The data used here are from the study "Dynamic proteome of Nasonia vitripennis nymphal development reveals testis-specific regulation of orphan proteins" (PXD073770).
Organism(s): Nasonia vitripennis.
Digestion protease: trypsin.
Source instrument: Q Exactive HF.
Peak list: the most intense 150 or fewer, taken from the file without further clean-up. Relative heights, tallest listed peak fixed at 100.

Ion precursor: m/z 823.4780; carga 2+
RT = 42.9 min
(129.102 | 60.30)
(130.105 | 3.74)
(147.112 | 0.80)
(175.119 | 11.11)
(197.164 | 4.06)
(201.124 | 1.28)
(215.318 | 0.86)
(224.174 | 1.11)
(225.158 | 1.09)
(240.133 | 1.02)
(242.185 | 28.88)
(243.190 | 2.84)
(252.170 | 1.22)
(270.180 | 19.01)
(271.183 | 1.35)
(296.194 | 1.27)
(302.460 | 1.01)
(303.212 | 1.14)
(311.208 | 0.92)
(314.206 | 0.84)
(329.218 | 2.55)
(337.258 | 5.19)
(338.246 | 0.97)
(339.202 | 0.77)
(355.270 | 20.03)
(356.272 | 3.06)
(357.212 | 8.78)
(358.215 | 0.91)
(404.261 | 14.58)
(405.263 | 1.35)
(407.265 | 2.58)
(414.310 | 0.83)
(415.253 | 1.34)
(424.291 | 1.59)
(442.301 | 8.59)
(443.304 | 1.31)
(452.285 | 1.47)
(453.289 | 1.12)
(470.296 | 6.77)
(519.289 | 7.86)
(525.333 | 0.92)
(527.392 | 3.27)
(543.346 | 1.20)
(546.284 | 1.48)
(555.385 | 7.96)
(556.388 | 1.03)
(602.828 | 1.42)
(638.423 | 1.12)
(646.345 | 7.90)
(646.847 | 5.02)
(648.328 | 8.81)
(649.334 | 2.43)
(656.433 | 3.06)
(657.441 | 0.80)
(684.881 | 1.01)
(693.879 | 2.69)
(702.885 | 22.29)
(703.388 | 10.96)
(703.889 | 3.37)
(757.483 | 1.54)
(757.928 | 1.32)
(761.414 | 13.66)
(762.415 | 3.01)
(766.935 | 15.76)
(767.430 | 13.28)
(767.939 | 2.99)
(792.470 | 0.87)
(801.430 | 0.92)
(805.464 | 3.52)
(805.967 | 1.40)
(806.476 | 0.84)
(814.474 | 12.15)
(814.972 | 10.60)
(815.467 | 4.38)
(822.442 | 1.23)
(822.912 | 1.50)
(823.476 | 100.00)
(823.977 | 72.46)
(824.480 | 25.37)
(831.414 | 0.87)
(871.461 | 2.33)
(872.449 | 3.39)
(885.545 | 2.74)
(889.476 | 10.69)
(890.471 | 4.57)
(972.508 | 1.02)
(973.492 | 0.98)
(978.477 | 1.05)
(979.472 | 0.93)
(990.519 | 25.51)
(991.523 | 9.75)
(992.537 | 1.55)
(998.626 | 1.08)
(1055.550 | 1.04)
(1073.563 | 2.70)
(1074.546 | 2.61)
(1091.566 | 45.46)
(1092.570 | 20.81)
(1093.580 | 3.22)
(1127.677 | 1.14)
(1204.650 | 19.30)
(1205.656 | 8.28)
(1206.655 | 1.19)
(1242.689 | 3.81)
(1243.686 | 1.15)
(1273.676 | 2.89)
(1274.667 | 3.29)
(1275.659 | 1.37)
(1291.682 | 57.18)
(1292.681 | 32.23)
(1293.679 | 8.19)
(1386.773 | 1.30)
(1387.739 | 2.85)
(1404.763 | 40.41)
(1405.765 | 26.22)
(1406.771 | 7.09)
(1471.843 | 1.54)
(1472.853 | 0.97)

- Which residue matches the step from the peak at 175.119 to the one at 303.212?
  Subtraction gives 128.093, which matches the residue mass of lysine (K) (128.095).

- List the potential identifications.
  IKISLTTQLEDTKR, 99%

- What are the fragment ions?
  y(1) (175.12) | int(IS) (201.12) | b(2)-H2O (224.17) | b(2)-NH3 (225.16) | b(2) (242.19) | b(2) isotope (243.19) | int(ISL-H2O) (296.19) | y(2) (303.21) | int(KIS-H2O) (311.21) | int(ISL) (314.21) | int(KIS) (329.22) | b(3)-H2O (337.26) | b(3)-NH3 (338.25) | b(3) (355.27) | b(3) isotope (356.27) | y(3) (404.26) | y(3) isotope (405.26) | a(4) (414.31) | int(ISLT) (415.25) | b(4)-H2O (424.29) | b(4) (442.30) | b(4) isotope (443.30) | y(4) (519.29) | a(5) (527.39) | y(9)++ (546.28) | b(5) (555.39) | b(5) isotope (556.39) | y(10)++ (602.83) | b(6)-H2O (638.42) | y(11)++ (646.35) | y(11)++ isotope (646.85) | y(5) (648.33) | y(5) isotope (649.33) | b(6) (656.43) | b(6) isotope (657.44) | y(12)-H2O++ (693.88) | y(12)++ (702.89) | y(12)++ isotope (703.39) | y(12)++ 2nd isotope (703.89) | b(7) (757.48) | y(13)-H2O++ (757.93) | y(6) (761.41) | y(6) isotope (762.42) | y(13)++ (766.94) | y(13)++ isotope (767.43) | parent-H2O++ (814.47) | parent-H2O++ isotope (814.97) | parent-H2O++ 2nd isotope (815.47) | parent++ (823.48) | parent++ isotope (823.98) | parent++ 2nd isotope (824.48) | y(7)-H2O (871.46) | y(7)-NH3 (872.45) | b(8) (885.55) | y(7) (889.48) | y(8)-H2O (972.51) | y(8)-NH3 (973.49) | y(8) (990.52) | y(8) isotope (991.52) | b(9) (998.63) | y(9)-H2O (1073.56) | y(9)-NH3 (1074.55) | y(9) (1091.57) | y(9) isotope (1092.57) | y(9) 2nd isotope (1093.58) | y(10) (1204.65) | y(10) isotope (1205.66) | y(10) 2nd isotope (1206.66) | b(11) (1242.69) | b(11) isotope (1243.69) | y(11)-H2O (1273.68) | y(11)-NH3 (1274.67) | y(11) (1291.68) | y(11) isotope (1292.68) | y(11) 2nd isotope (1293.68) | y(12)-NH3 (1387.74) | y(12) (1404.76) | y(12) isotope (1405.77) | y(12) 2nd isotope (1406.77) | b(13) (1471.84) | b(13) isotope (1472.85)